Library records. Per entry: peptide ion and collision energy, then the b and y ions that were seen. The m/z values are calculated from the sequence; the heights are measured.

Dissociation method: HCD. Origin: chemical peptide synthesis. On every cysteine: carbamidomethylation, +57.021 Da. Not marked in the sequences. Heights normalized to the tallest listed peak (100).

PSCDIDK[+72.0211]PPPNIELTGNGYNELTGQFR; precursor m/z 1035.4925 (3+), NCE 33
175.119:100 = y1
185.092:36 = b2
963.471:51 = y17^2
964.485:58 = y8
1456.682:88 = y13
1569.766:68 = y14

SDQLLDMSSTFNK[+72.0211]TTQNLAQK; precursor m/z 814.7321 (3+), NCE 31
147.113:44 = y1
203.066:26 = b2
230.150:1 = y4^2
275.171:30 = y2
287.171:1 = y5^2
331.125:100 = b3
346.208:40 = y3
351.201:2 = y6^2
401.725:1 = y7^2
444.209:75 = b4
459.293:14 = y4
552.306:2 = y9^2
557.293:8 = b5
573.336:46 = y5
609.328:4 = y10^2
672.320:18 = b6
701.394:25 = y6
770.353:8 = b13^2
802.442:46 = y7
803.360:16 = b7
820.418:2 = y14^2
890.392:1 = b8
903.489:91 = y8
935.430:3 = b16^2
943.452:5 = y16^2
977.424:6 = b9
1078.472:6 = b10
1103.605:8 = y9
1120.565:3 = y19^2
1148.542:1 = b20^2
1217.648:35 = y10
1339.583:7 = b12
1364.717:10 = y11
1465.765:2 = y12
1639.829:1 = y14

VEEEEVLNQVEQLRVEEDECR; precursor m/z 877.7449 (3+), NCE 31
175.119:29 = y1
229.118:78 = b2
335.150:25 = y2
358.161:29 = b3
464.192:21 = y3
487.203:22 = b4
546.741:10 = y8^2
579.219:5 = y4
603.283:2 = y9^2
616.246:10 = b5
667.312:6 = y10^2
708.262:4 = y5
715.314:10 = b6
731.833:14 = y11^2
781.367:18 = y12^2
837.304:1 = y6
845.397:29 = y13^2
902.418:83 = y14^2
936.373:3 = y7
958.960:100 = y15^2
1008.494:56 = y16^2
1070.500:4 = b9
1073.016:51 = y17^2
1137.537:29 = y18^2
1169.568:7 = b10
1202.058:39 = y19^2
1229.058:2 = b20^2
1266.580:8 = y20^2
1298.611:1 = b11

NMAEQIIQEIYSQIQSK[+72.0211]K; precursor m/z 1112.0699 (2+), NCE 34
147.113:15 = y1
246.091:100 = b2
317.128:69 = b3
347.229:26 = y2
434.261:59 = y3
446.170:51 = b4
562.320:45 = y4
574.229:40 = b5
675.404:44 = y5
687.313:40 = b6
800.397:12 = b7
803.462:17 = y6
890.494:52 = y7
1053.557:68 = y8
1166.642:41 = y9
1295.684:41 = y10
1423.743:35 = y11
1536.827:48 = y12

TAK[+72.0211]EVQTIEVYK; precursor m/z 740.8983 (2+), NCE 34
147.113:30 = y1
173.092:25 = b2
310.176:64 = y2
373.208:81 = b3
409.245:35 = y3
502.251:28 = b4
538.287:44 = y4
601.319:7 = b5
651.371:20 = y5
654.856:10 = y10^2
752.419:50 = y6
880.477:58 = y7
979.546:87 = y8
1108.589:100 = y9
1308.705:26 = y10

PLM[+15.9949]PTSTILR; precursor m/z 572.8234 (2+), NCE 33
175.119:10 = y1
211.144:31 = b2
288.203:3 = y2
295.187:1 = y5^2
358.180:25 = b3
394.237:4 = y7^2
401.287:1 = y3
467.755:5 = y8^2
502.335:2 = y4
589.367:5 = y5
690.414:6 = y6
787.467:100 = y7
934.503:15 = y8
1047.587:3 = y9

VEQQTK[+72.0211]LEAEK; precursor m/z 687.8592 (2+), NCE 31
147.113:65 = y1
229.118:100 = b2
276.155:35 = y2
347.193:82 = y3
357.177:49 = b3
445.745:1 = y7^2
476.235:79 = y4
485.235:15 = b4
573.804:8 = y9^2
586.283:17 = b5
589.319:90 = y5
786.399:8 = b6
789.435:61 = y6
890.483:84 = y7
1018.542:59 = y8
1146.600:38 = y9
1275.643:4 = y10

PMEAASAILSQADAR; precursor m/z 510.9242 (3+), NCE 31
175.119:100 = y1
181.095:6 = y3^2
246.156:57 = y2
280.643:7 = y5^2
358.143:24 = b3
429.180:22 = b4
432.220:27 = y4
500.217:12 = b5
560.279:24 = y5
587.249:5 = b6
587.315:10 = y12^2
651.836:1 = y13^2
658.286:26 = b7
771.371:17 = b8
873.479:5 = y8
944.516:1 = y9

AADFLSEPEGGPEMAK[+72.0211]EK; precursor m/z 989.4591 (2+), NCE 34
143.081:8 = b2
147.113:30 = y1
258.108:59 = b3
276.155:18 = y2
405.177:16 = b4
476.271:17 = y3
518.261:7 = b5
547.309:20 = y4
605.293:3 = b6
622.795:6 = y11^2
678.349:17 = y5
961.466:11 = y8
1018.487:31 = y9
1147.530:7 = y10
1244.583:100 = y11
1373.625:7 = y12
1460.657:21 = y13
1573.741:3 = y14

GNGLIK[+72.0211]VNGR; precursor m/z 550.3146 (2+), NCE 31
172.072:20 = b2
175.119:9 = y1
229.093:44 = b3
232.140:12 = y2
323.188:5 = y5^2
342.177:11 = b4
346.183:33 = y3
379.730:18 = y6^2
436.272:5 = y7^2
445.252:61 = y4
455.261:2 = b5
464.782:1 = y8^2
645.368:100 = y5
655.377:2 = b6
754.446:1 = b7
758.452:98 = y6
871.536:8 = y7
928.557:13 = y8

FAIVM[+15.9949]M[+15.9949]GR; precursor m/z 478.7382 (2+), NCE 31
175.119:48 = y1
219.113:100 = b2
232.140:6 = y2
263.609:1 = y4^2
313.143:23 = y5^2
332.197:22 = b3
369.685:24 = y6^2
379.176:14 = y3
431.265:1 = b4
526.211:43 = y4
578.301:3 = b5
625.280:80 = y5
725.336:1 = b6
738.364:45 = y6
809.401:18 = y7

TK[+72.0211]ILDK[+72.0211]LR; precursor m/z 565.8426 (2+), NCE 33
175.119:11 = y1
288.203:3 = y2
302.171:45 = b2
302.177:45 = y4^2
322.187:1 = b5^2
415.255:10 = b3
415.261:10 = y6^2
488.319:17 = y3
515.319:4 = y7^2
528.339:1 = b4
603.346:21 = y4
716.430:64 = y5
829.514:100 = y6
843.482:1 = b6
1029.630:4 = y7

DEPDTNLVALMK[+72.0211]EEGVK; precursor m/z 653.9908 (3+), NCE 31
147.113:47 = y1
245.077:96 = b2
303.203:18 = y3
381.206:3 = y6^2
432.245:24 = y4
446.726:12 = y7^2
503.268:3 = y8^2
558.204:8 = b5
561.288:34 = y5
672.247:5 = b6
761.404:100 = y6
785.331:42 = b7
884.400:5 = b8
892.444:57 = y7
955.437:19 = b9
1005.529:47 = y8
1068.521:8 = b10
1076.566:90 = y9
1175.634:32 = y10
1402.761:7 = y12